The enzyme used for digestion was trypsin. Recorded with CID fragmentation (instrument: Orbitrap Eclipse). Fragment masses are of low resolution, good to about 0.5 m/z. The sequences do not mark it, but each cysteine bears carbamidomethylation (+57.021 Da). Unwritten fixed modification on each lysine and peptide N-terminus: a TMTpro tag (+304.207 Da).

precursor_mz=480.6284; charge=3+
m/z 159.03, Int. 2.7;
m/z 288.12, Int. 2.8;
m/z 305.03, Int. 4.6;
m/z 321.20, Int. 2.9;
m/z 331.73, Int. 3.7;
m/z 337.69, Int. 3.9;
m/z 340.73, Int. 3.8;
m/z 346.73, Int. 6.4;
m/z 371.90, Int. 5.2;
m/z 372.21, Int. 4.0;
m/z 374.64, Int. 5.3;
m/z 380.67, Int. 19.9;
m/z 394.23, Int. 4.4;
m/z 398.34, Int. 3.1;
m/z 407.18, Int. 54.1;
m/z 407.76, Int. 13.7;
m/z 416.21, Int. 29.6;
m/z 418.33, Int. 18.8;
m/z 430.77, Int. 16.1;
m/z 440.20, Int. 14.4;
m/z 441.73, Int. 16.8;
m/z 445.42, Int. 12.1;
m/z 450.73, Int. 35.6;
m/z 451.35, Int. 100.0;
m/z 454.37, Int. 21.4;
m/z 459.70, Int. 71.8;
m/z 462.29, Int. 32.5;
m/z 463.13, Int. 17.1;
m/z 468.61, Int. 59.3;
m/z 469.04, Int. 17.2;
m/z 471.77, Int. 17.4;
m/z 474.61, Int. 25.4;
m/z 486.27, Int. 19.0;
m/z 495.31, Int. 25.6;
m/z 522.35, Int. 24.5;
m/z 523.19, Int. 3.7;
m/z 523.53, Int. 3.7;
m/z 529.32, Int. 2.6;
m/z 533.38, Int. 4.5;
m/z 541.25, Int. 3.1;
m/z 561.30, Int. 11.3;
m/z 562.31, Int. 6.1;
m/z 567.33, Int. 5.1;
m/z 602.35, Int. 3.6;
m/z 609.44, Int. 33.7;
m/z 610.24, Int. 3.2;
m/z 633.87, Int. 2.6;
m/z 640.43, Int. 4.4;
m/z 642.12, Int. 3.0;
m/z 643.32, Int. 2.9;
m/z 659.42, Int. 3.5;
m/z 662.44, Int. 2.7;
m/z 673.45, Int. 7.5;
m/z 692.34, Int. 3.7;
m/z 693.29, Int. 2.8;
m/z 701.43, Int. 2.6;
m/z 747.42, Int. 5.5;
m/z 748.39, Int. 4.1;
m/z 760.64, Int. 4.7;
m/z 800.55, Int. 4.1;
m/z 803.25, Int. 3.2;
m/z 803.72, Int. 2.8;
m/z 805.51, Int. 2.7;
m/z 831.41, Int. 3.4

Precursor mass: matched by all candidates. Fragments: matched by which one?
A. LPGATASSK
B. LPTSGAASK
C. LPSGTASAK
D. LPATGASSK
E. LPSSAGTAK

Final answer: C, LPSGTASAK.

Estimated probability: 0.99
Peak labels:
451.35	y1
522.35	y2
609.44	y3
340.73	y4²⁺
418.33	b1
602.35	b3
659.42	b4
380.67	b5²⁺
831.41	b6
416.21	b6²⁺
459.70	b7²⁺
495.31	b8²⁺
454.37	y7-H2O²⁺
407.18	b6-H2O²⁺
450.73	b7-H2O²⁺
486.27	b8-H2O²⁺
474.61	parent-H2O³⁺
523.19	y2 iso1